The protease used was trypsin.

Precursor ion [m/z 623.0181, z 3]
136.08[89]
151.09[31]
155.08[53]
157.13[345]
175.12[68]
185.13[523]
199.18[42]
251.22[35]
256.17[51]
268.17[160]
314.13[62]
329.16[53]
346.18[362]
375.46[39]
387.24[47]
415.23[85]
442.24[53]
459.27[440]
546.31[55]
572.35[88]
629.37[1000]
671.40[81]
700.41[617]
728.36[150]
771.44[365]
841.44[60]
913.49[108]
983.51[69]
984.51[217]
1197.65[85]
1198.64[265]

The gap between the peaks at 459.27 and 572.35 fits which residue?
The residue matching the gap of 113.08 is leucine or isoleucine (L/I), residue mass 113.08.

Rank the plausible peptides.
{"ALAPGLFPSELAAGLIGNR": 0.99}

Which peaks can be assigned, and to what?
y1 = 175.12, y3 = 346.18, y4 = 459.27, y5 = 572.35, y6 = 629.37, y7 = 700.41, y8 = 771.44, y12 = 1197.65, b2 = 185.13, b3 = 256.17, b10 = 983.51, y3-NH3 = 329.16, y4-NH3 = 442.24, a2 = 157.13, internal PG = 155.08, internal PGL = 268.17, internal PSE = 314.13, internal PGLF = 415.23

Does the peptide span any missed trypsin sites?
No missed cleavages.

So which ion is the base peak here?
Ion y6 is the peak at m/z 629.37: the last 6 residues (GLIGNR), charge 1+.